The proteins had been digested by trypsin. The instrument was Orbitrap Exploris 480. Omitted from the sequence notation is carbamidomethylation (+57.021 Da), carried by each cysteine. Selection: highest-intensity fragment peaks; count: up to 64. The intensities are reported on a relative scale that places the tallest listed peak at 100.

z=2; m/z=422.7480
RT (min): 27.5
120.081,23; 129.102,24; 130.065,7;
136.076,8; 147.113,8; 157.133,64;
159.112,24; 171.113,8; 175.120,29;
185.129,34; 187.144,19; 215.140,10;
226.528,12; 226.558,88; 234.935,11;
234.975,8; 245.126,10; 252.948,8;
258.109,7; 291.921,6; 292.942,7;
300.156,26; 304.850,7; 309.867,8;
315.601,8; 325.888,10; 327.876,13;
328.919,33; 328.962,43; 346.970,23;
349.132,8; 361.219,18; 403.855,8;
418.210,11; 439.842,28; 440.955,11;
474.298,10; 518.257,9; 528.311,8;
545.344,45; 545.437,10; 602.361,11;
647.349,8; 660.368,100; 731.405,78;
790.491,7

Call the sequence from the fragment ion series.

The precursor's neutral mass is 843.481 Da, given m/z 422.7480 and charge 2+.

Starting from water plus a proton (19.018), the y series reads from the C-terminus:
y1 175.120: +156.102 = R
y? 361.219: +186.099 = a gap, perhaps W, or S + V
y? 474.298: +113.079 = L/I
y? 545.344: +71.046 = A
y? 660.368: +115.024 = D
y? 731.405: +71.037 = A
Gap from the last y ion to MH+: 113.08 = L/I

The b series is read from the N-terminus and starts from a proton (1.007):
b2 185.129: +184.122 = a gap, perhaps A + L/I
b3 300.156: +115.027 = D

So far the sequence reads LADAL[186.099]R, with masses in place of the unread parts. Leu and Ile weigh the same, so both are written L.

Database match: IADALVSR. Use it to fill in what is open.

186.099 Da is VS, whose residues add up to 186.100.
Total: 843.481 Da calculated, 843.481 Da from the precursor.

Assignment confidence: 99%
What each peak is:
157.133,a2
175.120,y1
185.129,b2
245.126,y2-NH3
258.109,internal ADA
300.156,b3
361.219,y3
474.298,y4
528.311,y5-NH3
545.344,y5
660.368,y6
731.405,y7